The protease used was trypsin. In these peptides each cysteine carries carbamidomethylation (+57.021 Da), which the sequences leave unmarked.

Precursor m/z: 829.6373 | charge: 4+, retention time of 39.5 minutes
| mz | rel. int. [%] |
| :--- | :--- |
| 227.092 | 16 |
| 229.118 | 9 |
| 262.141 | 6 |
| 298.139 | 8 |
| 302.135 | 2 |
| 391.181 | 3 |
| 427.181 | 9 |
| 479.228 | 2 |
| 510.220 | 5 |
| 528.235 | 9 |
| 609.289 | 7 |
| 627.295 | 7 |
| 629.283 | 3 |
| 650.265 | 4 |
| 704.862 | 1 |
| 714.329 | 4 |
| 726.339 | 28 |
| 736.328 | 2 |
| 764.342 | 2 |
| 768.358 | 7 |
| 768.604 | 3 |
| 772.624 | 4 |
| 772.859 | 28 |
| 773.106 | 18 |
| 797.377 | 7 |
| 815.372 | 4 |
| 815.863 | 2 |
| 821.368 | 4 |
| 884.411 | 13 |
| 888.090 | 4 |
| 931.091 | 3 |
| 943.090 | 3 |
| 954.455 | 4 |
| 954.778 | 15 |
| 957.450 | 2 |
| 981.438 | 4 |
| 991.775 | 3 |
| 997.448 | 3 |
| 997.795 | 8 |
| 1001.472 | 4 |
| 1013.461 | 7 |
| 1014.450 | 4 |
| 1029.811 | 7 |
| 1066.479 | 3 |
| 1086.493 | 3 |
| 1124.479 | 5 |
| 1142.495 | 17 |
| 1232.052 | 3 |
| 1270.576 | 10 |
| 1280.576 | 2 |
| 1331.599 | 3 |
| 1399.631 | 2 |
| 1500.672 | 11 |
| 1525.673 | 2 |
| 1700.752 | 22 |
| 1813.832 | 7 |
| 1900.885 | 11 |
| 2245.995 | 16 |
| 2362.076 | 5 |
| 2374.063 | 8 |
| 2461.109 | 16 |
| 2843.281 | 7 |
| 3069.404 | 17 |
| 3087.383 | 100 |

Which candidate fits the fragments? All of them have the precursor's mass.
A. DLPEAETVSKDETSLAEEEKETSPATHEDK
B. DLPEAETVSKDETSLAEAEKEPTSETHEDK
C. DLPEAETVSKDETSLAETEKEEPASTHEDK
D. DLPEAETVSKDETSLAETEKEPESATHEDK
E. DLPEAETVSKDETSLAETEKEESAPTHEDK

Option E. Totals of matched b and y ions: 21 for A, 19 for B, 25 for C, 24 for D and 27 for E.

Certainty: probable, 95%
Labelled peaks: 229.12 (b(2)); 262.14 (y(2)); 298.14 (internal PEA); 302.14 (internal AET); 391.18 (y(3)); 427.18 (internal PEAE); 528.24 (y(4)); 627.30 (y(11)-NH3++); 629.28 (y(5)); 726.34 (y(6)); 768.36 (b(21)+++); 797.38 (y(7)); 815.37 (y(14)++); 884.41 (y(8)); 954.46 (y(26)+++); 997.45 (y(27)+++); 1001.47 (y(18)++); 1013.46 (y(9)); 1014.45 (b(19)-H2O++); 1029.81 (y(28)+++); 1124.48 (y(10)-H2O); 1142.50 (y(10)); 1270.58 (y(11)); 1280.58 (y(23)++); 1399.63 (y(12)); 1500.67 (y(13)); 1700.75 (y(15)); 1813.83 (y(16)); 1900.89 (y(17)); 2246.00 (y(20)); 2374.06 (y(21)); 2461.11 (y(22)); 2843.28 (y(26)-H2O); 3069.40 (y(28)-H2O); 3087.38 (y(28))